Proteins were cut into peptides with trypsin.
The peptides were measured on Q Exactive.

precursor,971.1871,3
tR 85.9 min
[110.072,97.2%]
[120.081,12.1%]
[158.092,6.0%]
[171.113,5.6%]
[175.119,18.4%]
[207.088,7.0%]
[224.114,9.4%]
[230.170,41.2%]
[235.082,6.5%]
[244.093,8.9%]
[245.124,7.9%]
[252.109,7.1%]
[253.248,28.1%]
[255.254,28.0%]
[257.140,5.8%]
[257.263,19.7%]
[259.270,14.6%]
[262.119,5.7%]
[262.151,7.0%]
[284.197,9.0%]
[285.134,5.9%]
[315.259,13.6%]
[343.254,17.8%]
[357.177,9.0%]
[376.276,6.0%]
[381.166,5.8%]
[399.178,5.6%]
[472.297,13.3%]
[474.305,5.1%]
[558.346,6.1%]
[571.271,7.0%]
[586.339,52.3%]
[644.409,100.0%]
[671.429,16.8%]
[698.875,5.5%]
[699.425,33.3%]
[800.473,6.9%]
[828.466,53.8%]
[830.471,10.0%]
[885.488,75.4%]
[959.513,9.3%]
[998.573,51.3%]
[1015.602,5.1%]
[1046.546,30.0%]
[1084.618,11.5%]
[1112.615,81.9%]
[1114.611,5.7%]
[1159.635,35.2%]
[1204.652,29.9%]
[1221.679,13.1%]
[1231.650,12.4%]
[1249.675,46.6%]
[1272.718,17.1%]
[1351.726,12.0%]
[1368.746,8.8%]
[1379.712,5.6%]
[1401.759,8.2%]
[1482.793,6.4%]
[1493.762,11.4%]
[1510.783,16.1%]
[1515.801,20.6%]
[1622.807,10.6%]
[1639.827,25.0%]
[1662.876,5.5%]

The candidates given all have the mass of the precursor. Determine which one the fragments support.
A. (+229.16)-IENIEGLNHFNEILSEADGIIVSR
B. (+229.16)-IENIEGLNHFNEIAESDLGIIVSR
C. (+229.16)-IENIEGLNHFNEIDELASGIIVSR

Pick A, (+229.16)-IENIEGLNHFNEILSEADGIIVSR.

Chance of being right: 99%
Ion assignments: imm H at 110.072, imm F at 120.081, y1-NH3 at 158.092, GL internal at 171.113, y1 at 175.119, NH-CO internal at 224.114, whole tag at 230.170, EN internal at 244.093, y2-NH3 at 245.124, NH internal at 252.109, HF-CO internal at 257.140, FN internal at 262.119, y2 at 262.151, GII internal at 284.197, HF internal at 285.134, a1 at 315.259, b1 at 343.254, ENI internal at 357.177, NHF internal at 399.178, b2 at 472.297, y4 at 474.305, a3 at 558.346, b3 at 586.339, y6 at 644.409, a4 at 671.429, b10++ at 698.875, b4 at 699.425, a5 at 800.473, b5 at 828.466, y8 at 830.471, b6 at 885.488, y9 at 959.513, b7 at 998.573, y10 at 1046.546, a8 at 1084.618, b8 at 1112.615, y11 at 1159.635, a9 at 1221.679, b9 at 1249.675, y12 at 1272.718, b10-NH3 at 1379.712, y13 at 1401.759, a11 at 1482.793, b11-NH3 at 1493.762, b11 at 1510.783, y14 at 1515.801, b12-NH3 at 1622.807, b12 at 1639.827, y15 at 1662.876